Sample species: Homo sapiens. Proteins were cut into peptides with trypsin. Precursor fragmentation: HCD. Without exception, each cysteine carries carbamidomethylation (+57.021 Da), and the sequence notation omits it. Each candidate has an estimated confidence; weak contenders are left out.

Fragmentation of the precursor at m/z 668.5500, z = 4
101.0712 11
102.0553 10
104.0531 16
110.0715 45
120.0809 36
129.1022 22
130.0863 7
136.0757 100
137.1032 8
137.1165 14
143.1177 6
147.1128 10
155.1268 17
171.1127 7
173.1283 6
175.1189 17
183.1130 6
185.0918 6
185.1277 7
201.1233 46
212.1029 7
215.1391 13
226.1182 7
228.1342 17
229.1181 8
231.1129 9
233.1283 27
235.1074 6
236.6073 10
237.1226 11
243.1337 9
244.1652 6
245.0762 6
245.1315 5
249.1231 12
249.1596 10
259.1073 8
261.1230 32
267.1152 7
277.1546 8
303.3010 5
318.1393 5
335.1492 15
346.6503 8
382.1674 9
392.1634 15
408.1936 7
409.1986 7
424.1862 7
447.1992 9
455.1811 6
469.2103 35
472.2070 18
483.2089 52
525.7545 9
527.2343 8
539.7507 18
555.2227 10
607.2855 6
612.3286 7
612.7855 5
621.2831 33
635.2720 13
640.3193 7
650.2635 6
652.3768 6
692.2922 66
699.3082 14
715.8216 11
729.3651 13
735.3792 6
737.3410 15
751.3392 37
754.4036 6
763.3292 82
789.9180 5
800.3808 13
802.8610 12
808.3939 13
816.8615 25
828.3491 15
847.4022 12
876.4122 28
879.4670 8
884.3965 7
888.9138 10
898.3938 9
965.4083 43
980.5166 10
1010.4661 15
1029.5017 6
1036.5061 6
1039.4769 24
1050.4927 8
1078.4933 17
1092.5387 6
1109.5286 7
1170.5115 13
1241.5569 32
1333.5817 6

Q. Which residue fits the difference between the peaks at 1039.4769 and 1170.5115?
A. A residue mass of 131.0405, that of methionine (M), matches the observed gap of 131.0346.

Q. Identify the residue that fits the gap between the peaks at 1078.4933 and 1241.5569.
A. The step is 163.0636; tyrosine (Y) has residue mass 163.0633 and matches it.

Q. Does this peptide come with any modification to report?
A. The answer is no.

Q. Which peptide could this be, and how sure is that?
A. TYYRDEHIYPYMYLAGYHCR
P(correct): 99%
Lower-ranked matches: none found

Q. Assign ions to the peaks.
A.
E immonium: 102.0553
M immonium: 104.0531
H immonium: 110.0715
Y immonium: 136.0757
y1: 175.1189
LA internal: 185.1277
YP-CO internal: 233.1283
y3^2: 236.6073
a2: 237.1226
DE internal: 245.0762
IY-CO internal: 249.1596
YP internal: 261.1230
IY internal: 277.1546
y4^2: 318.1393
y2: 335.1492
y5^2: 346.6503
y6^2: 382.1674
PYM internal: 392.1634
MYL internal: 408.1936
YPY internal: 424.1862
y3-NH3: 455.1811
y3: 472.2070
b7^2: 483.2089
b8^2: 539.7507
YPYM internal: 555.2227
b9^2: 621.2831
y4: 635.2720
y5: 692.2922
b5: 699.3082
y11^2: 715.8216
b11^2: 751.3392
y6: 763.3292
b12^2: 816.8615
b6: 828.3491
y7: 876.4122
b13^2: 898.3938
b7: 965.4083
y8: 1039.4769
a8: 1050.4927
b8: 1078.4933
y9: 1170.5115
b9: 1241.5569
y10: 1333.5817

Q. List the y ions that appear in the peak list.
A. y1, y2, y3, y4, y5, y6, y7, y8, y9, y10 and y11.

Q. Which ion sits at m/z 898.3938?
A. Identity of m/z 898.3938: b13^2 - the first 13 residues (TYYRDEHIYPYMY), charge 2+.

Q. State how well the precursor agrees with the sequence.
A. The error is -2.8 ppm relative to the theoretical m/z of 668.5519.